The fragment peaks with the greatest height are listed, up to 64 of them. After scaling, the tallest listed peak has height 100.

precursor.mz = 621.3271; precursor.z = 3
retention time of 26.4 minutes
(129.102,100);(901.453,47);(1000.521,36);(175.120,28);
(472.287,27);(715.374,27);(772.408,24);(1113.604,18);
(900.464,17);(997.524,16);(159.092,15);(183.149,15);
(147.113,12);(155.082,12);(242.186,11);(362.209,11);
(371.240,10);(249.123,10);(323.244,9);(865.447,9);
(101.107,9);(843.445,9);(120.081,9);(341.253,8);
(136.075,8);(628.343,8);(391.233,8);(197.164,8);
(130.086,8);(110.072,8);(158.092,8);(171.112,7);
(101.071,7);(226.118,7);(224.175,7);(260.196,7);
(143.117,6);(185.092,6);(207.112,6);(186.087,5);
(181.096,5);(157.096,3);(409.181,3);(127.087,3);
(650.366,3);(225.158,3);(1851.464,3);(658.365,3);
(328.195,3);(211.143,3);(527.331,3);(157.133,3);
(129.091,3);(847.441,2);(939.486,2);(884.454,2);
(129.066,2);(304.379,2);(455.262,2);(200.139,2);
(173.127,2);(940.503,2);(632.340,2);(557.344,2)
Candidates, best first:
1. KIHGVDQSPGAGGWPTVR (99%)
Mods: none
Formula: C82H128N26O24
Mass error: -0.0 ppm
Matched intensity: 34%
Cleavages seen: 9 of 17
Precursor neutral mass: 1860.959 Da
Order not shown by the fragments: K1-I2, H3-D6, Q7-S8, P15-V17
Peaks accounted for:
y1+ 175.120
y4+ 472.287
y7+ 772.408
y9+ 900.464
y10+ 997.524
immonium W 159.092
b2+ 242.186
b8+ 865.447
a1+ 101.107
y8+ 843.445
immonium H 110.072
y1-NH3+ 158.092
immonium Q 101.071
internal-PGA 226.118
b2-H2O+ 224.175
internal-GAG 186.087
internal-HGVD 409.181
b6+ 650.366
b2-NH3+ 225.158
y5+ 658.365
b8-H2O+ 847.441
y4-NH3+ 455.262
b6-H2O+ 632.340

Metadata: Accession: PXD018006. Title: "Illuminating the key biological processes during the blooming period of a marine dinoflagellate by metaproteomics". Biological source: Prorocentrum donghaiense. The proteins were cleaved with trypsin. These are HCD spectra acquired on Q Exactive HF.